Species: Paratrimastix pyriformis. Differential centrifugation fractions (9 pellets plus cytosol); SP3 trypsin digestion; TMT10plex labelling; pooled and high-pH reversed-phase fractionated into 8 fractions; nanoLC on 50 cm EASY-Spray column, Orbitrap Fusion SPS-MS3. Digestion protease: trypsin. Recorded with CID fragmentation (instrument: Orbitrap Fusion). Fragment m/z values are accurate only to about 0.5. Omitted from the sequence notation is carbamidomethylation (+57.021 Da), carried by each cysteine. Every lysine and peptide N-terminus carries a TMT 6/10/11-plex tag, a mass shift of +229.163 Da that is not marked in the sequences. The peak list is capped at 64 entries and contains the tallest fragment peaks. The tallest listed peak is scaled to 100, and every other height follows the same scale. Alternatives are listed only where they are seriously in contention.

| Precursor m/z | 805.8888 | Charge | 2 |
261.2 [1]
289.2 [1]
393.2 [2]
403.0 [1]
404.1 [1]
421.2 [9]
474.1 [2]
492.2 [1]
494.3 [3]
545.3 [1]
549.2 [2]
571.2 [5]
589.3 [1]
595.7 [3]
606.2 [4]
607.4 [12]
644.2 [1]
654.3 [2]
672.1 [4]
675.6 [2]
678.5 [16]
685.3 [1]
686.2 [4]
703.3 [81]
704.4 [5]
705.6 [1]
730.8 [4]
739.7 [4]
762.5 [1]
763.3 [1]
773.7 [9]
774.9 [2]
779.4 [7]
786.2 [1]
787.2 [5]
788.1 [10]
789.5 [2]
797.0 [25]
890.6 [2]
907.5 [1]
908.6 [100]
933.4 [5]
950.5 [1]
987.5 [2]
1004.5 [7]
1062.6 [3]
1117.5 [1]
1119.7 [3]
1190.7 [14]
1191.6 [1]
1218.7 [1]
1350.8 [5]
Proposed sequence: YTLAETPGGACQN [confident]
Modifications: only the fixed ones
Elemental formula: C65[13C]4H108N17[15N]O24S
Calculated mass: 1609.7609 Da
Error: +1.3 ppm
Cleavages seen: 9 of 12
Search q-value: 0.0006
Organism: Paratrimastix pyriformis
Precursor neutral mass: 1609.763 Da
Peptide ends: one end was not made by the enzyme
Order taken from the database: Y1-T2, E5-T6, Q12-N13
Assignments: 421.2 y3 | 494.3 b2 | 549.2 y5 | 606.2 y6 | 607.4 b3 | 678.5 b4 | 686.2 y7-NH3 | 703.3 y7 | 704.4 y7 M+1 | 779.4 a5 | 797.0 p-H2O^2+ | 890.6 b6-H2O | 908.6 b6 | 933.4 y9 | 987.5 b7-H2O | 1004.5 y10 | 1062.6 b8 | 1119.7 b9 | 1190.7 b10 | 1191.6 b10 M+1 | 1350.8 b11